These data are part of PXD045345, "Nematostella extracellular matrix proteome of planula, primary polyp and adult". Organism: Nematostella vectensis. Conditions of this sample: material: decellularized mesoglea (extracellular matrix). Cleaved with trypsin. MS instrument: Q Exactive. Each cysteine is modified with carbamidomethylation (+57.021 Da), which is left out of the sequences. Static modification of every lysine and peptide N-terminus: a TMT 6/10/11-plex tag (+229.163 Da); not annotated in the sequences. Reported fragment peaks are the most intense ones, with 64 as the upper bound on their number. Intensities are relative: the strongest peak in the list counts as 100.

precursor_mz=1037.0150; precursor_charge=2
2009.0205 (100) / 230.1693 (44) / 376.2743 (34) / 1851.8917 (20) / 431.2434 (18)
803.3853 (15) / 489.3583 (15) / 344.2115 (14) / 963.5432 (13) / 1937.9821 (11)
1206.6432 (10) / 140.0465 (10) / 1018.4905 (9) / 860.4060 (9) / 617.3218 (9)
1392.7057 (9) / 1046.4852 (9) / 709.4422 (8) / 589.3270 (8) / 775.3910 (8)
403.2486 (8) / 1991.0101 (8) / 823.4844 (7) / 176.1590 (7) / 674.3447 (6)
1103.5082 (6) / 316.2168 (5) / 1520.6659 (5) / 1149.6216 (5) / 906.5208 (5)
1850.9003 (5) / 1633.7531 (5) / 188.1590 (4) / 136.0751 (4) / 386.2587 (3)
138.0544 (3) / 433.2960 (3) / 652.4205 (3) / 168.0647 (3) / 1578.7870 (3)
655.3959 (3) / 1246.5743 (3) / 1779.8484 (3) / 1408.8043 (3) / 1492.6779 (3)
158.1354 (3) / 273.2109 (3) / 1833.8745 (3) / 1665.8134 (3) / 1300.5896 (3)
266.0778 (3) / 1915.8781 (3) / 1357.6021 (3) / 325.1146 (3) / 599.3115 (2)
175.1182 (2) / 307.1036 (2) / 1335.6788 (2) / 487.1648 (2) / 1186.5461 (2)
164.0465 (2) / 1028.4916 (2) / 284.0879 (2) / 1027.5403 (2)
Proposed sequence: NSWGEGWGM(ox)NGYIK (confidence 0.99)
Observed mass: 2072.015 Da
Ion assignments: 136.08 [Imm-Y] | 230.17 [whole tag] | 316.22 [a1] | 344.21 [b1] | 376.27 [y1] | 403.25 [a2] | 431.24 [b2] | 489.36 [y2] | 589.33 [a3] | 599.31 [b3-H2O] | 617.32 [b3] | 652.42 [y3] | 674.34 [b4] | 709.44 [y4] | 775.39 [a5] | 803.39 [b5] | 823.48 [y5] | 860.41 [b6] | 906.52 [y6-CH4SO] | 963.54 [y7-CH4SO] | 1018.49 [a7] | 1027.54 [y7] | 1028.49 [precursor-NH3^2] | 1046.49 [b7] | 1103.51 [b8] | 1149.62 [y8-CH4SO] | 1186.55 [b9-CH4SO] | 1206.64 [y9-CH4SO] | 1300.59 [b10-CH4SO] | 1335.68 [y10-CH4SO] | 1357.60 [b11-CH4SO] | 1392.71 [y11-CH4SO] | 1520.67 [b12-CH4SO] | 1578.79 [y12-CH4SO] | 1633.75 [b13-CH4SO] | 1665.81 [y13-CH4SO]